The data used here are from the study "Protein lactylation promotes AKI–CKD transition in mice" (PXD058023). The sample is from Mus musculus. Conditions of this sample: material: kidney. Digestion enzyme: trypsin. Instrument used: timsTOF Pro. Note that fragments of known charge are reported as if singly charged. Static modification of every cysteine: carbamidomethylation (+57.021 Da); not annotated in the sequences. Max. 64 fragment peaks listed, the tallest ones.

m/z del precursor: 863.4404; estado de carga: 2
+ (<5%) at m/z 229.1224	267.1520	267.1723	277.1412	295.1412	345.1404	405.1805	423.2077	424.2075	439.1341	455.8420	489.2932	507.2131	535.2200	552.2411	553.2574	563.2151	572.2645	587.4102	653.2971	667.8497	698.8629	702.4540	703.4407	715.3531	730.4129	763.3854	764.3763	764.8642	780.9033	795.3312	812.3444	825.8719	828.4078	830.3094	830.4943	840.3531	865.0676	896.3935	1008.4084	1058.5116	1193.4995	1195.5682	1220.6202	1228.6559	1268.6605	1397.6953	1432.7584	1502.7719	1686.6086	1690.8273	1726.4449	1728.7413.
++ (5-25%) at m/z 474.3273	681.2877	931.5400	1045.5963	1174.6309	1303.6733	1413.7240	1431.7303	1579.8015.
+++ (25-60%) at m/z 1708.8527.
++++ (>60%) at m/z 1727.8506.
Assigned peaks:
474.3273: y(3) +K(+86.04)LK
587.4102: y(4) +L
830.4943: y(6) +EN
931.5400: y(7) +T
1045.5963: y(8) +N
1174.6309: y(9) +E
1303.6733: y(10) +E
1431.7303: y(11) +Q
295.1412: b(2) +FF
423.2077: b(3) +Q
552.2411: b(4) +E
681.2877: b(5) +E
795.3312: b(6) +N
896.3935: b(7) +T
1413.7240: y(11)-H2O
780.9033: y(12)-H2O^2
535.2200: b(4)-NH3
1008.4084: b(8)-NH3
267.1520: a(2)
653.2971: a(5)
345.1404: internal ENT
Interpretation: FFQEENTENLK(+86.04)LK
Estimated confidence: 70%
Next best: FFQEENTENLKLK(+86.04) [20%]
Organism: Mus musculus | Neutral mass: 1724.866 Da